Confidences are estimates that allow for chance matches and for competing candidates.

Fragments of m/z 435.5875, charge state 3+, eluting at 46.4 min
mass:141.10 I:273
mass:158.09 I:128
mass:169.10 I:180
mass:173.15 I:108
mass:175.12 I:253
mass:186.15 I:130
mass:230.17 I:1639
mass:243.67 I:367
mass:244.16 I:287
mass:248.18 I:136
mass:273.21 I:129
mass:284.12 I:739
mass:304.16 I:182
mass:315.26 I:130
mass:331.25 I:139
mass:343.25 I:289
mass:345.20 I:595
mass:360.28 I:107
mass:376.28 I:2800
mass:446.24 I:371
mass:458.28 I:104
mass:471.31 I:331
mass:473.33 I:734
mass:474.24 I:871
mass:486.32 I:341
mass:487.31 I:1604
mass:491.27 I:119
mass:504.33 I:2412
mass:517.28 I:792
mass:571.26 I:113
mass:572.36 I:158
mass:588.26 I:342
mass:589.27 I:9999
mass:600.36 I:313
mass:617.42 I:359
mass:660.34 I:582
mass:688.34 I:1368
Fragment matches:
- 230.17: intact tag
- 244.16: y2-NH3^2+
- 345.20: b1
- 376.28: y1
- 446.24: a2
- 474.24: b2
- 486.32: y2-H2O
- 487.31: y2-NH3
- 504.33: y2
- 571.26: b3-H2O
- 589.27: b3
- 617.42: y3
- 660.34: a4
- 688.34: b4
Shortlist:
* (+229.16)-DEDVLQK(+229.16) (0.99)
Mods: a TMT 6/10/11-plex tag on the N-terminus and a TMT 6/10/11-plex tag on K7
Error: +1.3 ppm
Share of listed intensity explained: 79%
Bond coverage: 6 of 6
Taxon: Homo sapiens
Order not fixed by the main ion series: none

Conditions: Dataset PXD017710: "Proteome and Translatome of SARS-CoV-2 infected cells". In terms of species, the sample is from Homo sapiens. Sample details: run type: fraction series; material: cells; fraction: 1. The protein sample was treated with trypsin for digestion. Peptides were fragmented with HCD and the spectra were recorded on Q Exactive HF.